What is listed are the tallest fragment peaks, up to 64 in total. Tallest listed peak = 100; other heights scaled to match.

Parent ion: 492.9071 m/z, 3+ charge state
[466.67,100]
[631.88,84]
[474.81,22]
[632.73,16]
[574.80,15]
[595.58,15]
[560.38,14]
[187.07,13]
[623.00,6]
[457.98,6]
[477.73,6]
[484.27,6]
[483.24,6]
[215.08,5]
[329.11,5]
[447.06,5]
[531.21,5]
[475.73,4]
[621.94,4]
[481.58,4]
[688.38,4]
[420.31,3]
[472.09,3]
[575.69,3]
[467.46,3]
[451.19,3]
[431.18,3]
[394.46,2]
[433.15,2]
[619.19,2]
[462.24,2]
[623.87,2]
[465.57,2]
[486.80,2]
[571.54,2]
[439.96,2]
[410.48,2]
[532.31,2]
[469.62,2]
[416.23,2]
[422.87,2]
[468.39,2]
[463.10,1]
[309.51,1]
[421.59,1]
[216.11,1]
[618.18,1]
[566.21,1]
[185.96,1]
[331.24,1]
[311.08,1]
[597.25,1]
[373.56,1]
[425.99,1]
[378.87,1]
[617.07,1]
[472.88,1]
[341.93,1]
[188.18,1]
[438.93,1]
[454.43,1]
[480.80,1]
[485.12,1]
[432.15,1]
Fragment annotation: 431.18 = y7++; 474.81 = y8++; 531.21 = y9++; 631.88 = y11++; 688.38 = y12++; 187.07 = a2+; 574.80 = y10++ or b10++
Putative peptide: TLNSLSDKC[Carbamidomethyl]EPGR
Est. probability: 99%
Backbone bonds with an ion: 5 of 12
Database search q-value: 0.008
From protein: Pacifastin domain-containing protein (PIBRA_LOCUS4313, A0A9P0TGT0)
Residues: 102-114
Neutral mass: 1475.699 Da

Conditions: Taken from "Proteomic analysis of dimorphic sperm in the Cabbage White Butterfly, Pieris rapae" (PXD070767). The sample material stems from Pieris rapae rapae. Sample conditions: health: wild-caught adult male. The proteins underwent trypsin digestion. The instrument in this experiment was Orbitrap Fusion Lumos; ions were fragmented by CID. The fragment scans are low resolution (about ±0.5 m/z).